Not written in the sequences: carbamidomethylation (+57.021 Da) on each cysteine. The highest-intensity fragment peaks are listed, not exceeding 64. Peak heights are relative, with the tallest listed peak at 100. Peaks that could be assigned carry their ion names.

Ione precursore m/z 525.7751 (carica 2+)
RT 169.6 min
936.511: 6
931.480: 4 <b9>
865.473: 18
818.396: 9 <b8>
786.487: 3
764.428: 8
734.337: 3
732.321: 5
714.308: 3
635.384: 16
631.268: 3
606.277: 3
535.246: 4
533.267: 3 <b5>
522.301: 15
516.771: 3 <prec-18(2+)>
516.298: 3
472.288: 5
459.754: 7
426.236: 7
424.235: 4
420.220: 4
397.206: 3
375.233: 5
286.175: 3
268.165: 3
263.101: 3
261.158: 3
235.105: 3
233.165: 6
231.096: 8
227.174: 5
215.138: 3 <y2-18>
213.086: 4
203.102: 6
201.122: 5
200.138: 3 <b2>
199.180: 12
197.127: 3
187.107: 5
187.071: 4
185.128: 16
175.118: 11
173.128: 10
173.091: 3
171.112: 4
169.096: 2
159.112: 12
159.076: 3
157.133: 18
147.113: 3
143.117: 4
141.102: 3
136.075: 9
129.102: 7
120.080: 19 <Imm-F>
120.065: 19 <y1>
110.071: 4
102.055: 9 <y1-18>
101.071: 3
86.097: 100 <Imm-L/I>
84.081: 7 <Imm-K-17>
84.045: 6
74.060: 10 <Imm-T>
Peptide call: KAADFLDGLT
ID confidence: good
Modified residues: none
Precursor mass error: -3.5 ppm
Intensity explained: 38%
Cleavages seen: 4 of 9
Residues the ladder does not order: K1-A2, A3-F5, L6-G8

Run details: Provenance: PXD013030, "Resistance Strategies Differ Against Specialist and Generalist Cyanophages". Conditions of this sample: organism: Synechococcus; treatment: cyanophage infection. For digestion, trypsin was used. Peptides were fragmented with HCD and the spectra were recorded on Q Exactive.